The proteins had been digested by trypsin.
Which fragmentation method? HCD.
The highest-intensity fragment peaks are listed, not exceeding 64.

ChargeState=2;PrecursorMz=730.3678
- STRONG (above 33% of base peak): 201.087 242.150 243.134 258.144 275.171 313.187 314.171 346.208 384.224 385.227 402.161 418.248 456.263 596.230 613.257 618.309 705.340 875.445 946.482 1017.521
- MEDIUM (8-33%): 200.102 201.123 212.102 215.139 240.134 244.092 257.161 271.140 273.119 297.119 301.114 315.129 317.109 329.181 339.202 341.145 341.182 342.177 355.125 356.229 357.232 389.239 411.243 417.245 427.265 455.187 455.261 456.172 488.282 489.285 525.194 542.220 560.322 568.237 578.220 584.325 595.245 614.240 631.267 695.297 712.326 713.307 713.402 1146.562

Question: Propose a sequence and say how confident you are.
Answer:
1. AELEAAGLSGGDLEK | 0.99

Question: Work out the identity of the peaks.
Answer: y3 389.24 | y6 618.31 | y7 705.34 | y9 875.45 | y10 946.48 | y11 1017.52 | y12 1146.56 | b2 201.09 | b3 314.17 | y2-H2O 258.14 | int AAG 200.10 | int AGL 242.15 | int AAGL 313.19 | int SGGD 317.11 | int AGLS 329.18